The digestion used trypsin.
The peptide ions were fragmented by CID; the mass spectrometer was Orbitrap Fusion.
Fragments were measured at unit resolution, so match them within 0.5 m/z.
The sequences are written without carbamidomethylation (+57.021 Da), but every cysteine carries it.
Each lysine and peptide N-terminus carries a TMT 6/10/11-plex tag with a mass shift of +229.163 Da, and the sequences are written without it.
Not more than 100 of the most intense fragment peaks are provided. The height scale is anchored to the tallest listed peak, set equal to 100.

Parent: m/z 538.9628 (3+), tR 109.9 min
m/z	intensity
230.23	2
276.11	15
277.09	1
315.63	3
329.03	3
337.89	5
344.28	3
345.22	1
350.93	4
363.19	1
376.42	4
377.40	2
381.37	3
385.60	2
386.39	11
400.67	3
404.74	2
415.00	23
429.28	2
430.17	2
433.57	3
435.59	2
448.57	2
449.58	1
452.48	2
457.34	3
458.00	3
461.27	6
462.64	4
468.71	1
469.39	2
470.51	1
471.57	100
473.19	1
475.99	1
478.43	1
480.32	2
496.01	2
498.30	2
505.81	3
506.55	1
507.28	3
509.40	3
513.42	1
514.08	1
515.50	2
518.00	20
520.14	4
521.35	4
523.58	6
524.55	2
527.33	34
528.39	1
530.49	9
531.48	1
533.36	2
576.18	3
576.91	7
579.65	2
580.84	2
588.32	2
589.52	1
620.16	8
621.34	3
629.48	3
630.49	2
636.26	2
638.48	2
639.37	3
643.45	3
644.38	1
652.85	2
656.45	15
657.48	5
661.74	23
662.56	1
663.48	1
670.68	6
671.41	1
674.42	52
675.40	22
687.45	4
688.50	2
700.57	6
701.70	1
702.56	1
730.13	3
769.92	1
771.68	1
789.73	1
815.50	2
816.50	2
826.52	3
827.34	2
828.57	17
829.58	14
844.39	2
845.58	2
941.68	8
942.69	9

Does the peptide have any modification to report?
No, nothing to report.

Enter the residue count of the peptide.
14 residues.

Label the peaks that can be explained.
* 276.11 = y2
* 386.39 = b6(2+)
* 415.00 = b7(2+)
* 429.28 = b2
* 471.57 = b8(2+)
* 530.49 = b3
* 531.48 = b3+i
* 643.45 = b4
* 644.38 = b4+i
* 656.45 = y6-18
* 657.48 = y6-18+i
* 661.74 = b12-18(2+)
* 674.42 = y6
* 675.40 = y6+i
* 700.57 = b5
* 701.70 = b5+i
* 828.57 = b7
* 844.39 = y8
* 941.68 = b8

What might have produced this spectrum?
1. QATLGAGLPISTPC 99%

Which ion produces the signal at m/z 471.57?
The peak at m/z 471.57 is the ion b8(2+), which here means the first 8 residues (QATLGAGL), charge 2+.

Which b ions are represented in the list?
b2, b3, b4, b5, b6, b7 and b8.

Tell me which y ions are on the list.
y2, y6 and y8.